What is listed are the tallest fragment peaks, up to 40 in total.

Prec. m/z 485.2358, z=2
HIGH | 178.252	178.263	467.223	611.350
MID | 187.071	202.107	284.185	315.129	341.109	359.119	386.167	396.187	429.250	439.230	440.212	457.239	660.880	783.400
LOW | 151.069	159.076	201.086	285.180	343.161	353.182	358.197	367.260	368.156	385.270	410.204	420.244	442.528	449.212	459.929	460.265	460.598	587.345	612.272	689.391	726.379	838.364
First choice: GEGDPRPEL [0.99]
Mods: none; Molecular formula: C40H64N12O16; Precursor mass error: +0.7 ppm; Intensity explained: 32%; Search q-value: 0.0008; Source protein: Rho guanine nucleotide exchange factor 17 (ARHGEF17, Q96PE2); Residues: 1624-1632; Taxon: Homo sapiens; Neutral mass: 968.457 Da; Stretches of unproven order: G1-E2, P5-R6, P7-E8
Ion assignments:
a2: 159.08
b2: 187.07
b4-H2O: 341.11
y3: 358.20
b4: 359.12
y5: 611.35
b6: 612.27
y6: 726.38
y7: 783.40
b8: 838.36

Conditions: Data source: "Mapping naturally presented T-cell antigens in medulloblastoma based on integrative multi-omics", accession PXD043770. This sample is of Homo sapiens origin. Recorded for this sample: material: brain tumor tissue; clinical group: medulloblastoma; extract: HLA class I immunoprecipitation (W6/32). Measurement was carried out with no protease digestion. Fragmentation was carried out by CID, with Orbitrap Fusion Lumos as the instrument.